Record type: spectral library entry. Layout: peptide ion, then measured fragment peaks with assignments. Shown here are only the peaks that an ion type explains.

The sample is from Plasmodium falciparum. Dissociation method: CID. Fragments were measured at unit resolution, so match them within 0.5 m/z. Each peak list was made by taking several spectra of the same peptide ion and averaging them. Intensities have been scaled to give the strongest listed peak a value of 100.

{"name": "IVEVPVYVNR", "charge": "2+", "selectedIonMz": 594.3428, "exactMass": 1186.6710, "mass": [342.23,374.41,388.31,441.26,488.31,551.31,747.42,748.48,800.55,846.43,975.48,976.59], "rel": [13,4,3,29,2,4,100,29,2,11,27,10], "annotation": ["b3","y6²⁺","y3","b4","y8²⁺","y4","y6","y6+i","b7","y7","y8","y8+i"]}
ID confidence: almost certain